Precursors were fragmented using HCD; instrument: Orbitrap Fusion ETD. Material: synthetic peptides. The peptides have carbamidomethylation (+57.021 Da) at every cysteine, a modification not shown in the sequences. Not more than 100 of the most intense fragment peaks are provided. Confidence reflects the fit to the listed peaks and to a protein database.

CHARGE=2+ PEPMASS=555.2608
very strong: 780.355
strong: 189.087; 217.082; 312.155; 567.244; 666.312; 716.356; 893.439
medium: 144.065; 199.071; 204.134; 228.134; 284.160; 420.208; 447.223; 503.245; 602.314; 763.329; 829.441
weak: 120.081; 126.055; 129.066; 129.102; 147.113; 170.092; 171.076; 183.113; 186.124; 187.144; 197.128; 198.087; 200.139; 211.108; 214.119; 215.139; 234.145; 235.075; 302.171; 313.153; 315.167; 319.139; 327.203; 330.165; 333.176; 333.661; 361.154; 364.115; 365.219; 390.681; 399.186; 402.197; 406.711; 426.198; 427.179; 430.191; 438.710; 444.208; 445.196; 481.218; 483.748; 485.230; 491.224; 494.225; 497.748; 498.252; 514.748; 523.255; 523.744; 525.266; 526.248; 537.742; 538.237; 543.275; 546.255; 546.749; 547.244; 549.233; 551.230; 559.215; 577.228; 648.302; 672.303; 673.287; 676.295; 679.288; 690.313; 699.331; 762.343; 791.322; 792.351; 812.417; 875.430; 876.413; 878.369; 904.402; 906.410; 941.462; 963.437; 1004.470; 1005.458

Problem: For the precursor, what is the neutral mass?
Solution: 1108.507 Da, the result of (m/z minus 1.00728) times 2.

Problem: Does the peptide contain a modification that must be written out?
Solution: Yes. Modification entry: oxidation on M6.

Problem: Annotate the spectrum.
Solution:
780.355 y(7)
567.244 y(5)
666.312 y(6)
217.082 b(2)
189.087 a(2)
893.439 y(8)
312.155 b(3)-H2O
716.356 y(7)-CH4SO
420.208 y(4)
204.134 y(2)
199.071 b(2)-H2O
447.223 y(8)²⁺
829.441 y(8)-CH4SO
228.134 internal LN
602.314 y(6)-CH4SO
503.245 y(5)-CH4SO
763.329 y(7)-NH3
444.208 b(4)
546.749 precursor-NH3²⁺
438.710 y(8)-NH3²⁺
546.255 precursor-H2O²⁺
187.144 internal TL-CO
543.275 b(5)
876.413 y(8)-NH3
330.165 b(3)
333.176 y(3)
129.102 y(1)-H2O
313.153 b(3)-H2O 13C
315.167 y(3)-H2O
426.198 b(4)-H2O
186.124 y(2)-H2O
427.179 b(4)-NH3
147.113 y(1)
526.248 b(5)-NH3
549.233 y(5)-H2O
762.343 y(7)-H2O
361.154 internal NVM(ox)
215.139 internal TL
547.244 precursor-NH3²⁺ 13C
200.139 internal LN-CO
402.197 y(4)-H2O
523.255 precursor-CH4SO²⁺
327.203 internal LNV
214.119 internal NV
673.287 b(6)-NH3
525.266 b(5)-H2O
235.075 internal M(ox)S
497.748 y(9)²⁺
390.681 y(7)²⁺
648.302 y(6)-H2O
690.313 b(6)
364.115 internal M(ox)SE
197.128 internal TL-H2O
333.661 y(6)²⁺
672.303 b(6)-H2O
875.430 y(8)-H2O
302.171 a(3)

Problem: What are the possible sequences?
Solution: DTLNVM(ox)SEGK
Confidence in the match: near certain, 99%
Alternatives: none

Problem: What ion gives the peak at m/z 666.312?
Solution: That peak, m/z 666.312, is y(6): the last 6 residues (VMSEGK), charge 1+.

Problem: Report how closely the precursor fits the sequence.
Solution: The deviation from the calculated m/z of 555.2608 is 0.0 ppm.

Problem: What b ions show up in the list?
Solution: b2, b3, b4, b5 and b6.

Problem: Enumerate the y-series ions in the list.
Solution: y1, y2, y3, y4, y5, y6, y7, y8 and y9.